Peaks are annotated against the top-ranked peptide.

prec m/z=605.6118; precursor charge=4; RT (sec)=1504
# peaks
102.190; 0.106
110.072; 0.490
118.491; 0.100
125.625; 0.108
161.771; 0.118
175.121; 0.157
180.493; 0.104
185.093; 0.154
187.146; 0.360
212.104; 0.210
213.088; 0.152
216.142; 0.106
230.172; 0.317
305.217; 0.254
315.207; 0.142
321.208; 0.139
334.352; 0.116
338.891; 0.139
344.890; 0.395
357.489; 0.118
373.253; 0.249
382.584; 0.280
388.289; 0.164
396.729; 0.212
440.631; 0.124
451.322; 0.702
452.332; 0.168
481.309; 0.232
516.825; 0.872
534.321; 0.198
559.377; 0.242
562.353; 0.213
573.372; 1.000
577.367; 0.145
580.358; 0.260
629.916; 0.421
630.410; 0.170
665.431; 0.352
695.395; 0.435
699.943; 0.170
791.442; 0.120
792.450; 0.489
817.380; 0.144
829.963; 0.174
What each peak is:
imm. H 110.072
internal SP 185.093
internal PN 212.104
internal PD 213.088
cleaved tag 305.217
b3(3+) 321.208
b4(3+) 344.890
b5(3+) 382.584
y4(2+) 396.729
y1 451.322
b3(2+) 481.309
b4(2+) 516.825
y2-H2O 562.353
b5(2+) 573.372
y2 580.358
b6(2+) 629.916
b7(2+) 665.431
y3 695.395
b8-H2O(2+) 699.943
y4 792.450
Best hit: (+304.21)-K(+304.21)HSAILASPNPDEK(+304.21)
Estimated confidence: secure, 99%
Modified residues: a TMTpro tag on the N-terminus, a TMTpro tag on K1 and a TMTpro tag on K14
Elemental formula: C89[13C]21H182N22[15N]6O31
Calculated monoisotopic mass: 2418.4052 Da
Error: +5.3 ppm
Share of listed intensity explained: 66%
Bond coverage: 9 of 13
Protein match: Syntaxin-1A (Stx1a, O35526)
Protein's organism: Mus musculus
Precursor neutral mass: 2418.418 Da

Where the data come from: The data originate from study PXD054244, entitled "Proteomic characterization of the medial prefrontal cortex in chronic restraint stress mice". The sample was obtained from Mus musculus. Conditions of this sample: material: medial prefrontal cortex. The protease here was trypsin. Spectra from Orbitrap Fusion Lumos.